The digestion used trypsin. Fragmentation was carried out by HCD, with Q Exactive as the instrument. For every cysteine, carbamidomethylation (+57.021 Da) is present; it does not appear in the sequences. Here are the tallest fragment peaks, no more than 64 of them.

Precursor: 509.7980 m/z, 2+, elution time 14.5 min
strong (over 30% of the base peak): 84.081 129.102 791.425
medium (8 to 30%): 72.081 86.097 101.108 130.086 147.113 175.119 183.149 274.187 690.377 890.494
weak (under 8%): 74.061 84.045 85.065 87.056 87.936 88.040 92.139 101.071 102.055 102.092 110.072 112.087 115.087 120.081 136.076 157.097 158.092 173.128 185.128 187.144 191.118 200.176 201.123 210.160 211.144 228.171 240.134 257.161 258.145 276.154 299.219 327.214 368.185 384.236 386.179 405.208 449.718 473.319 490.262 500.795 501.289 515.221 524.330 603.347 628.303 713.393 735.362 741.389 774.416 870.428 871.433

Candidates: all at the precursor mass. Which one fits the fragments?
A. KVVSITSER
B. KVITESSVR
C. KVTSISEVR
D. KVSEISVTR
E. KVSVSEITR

C, i.e. KVTSISEVR.

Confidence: 0.99
Peak labels:
imm(V)	72.081
imm(T)	74.061
imm(E-H2O)	84.045
imm(K-NH3)	84.081
imm(L/I)	86.097
a1	101.108
imm(E)	102.055
imm(R-NH3)	112.087
y1-NH3	158.092
y1	175.119
a2	200.176
b2-H2O	210.160
b2-NH3	211.144
b2	228.171
y2-NH3	257.161
y2	274.187
y4	490.262
precursor-H2O^2+	500.795
precursor-NH3^2+	501.289
y5	603.347
y6	690.377
y7	791.425
y8	890.494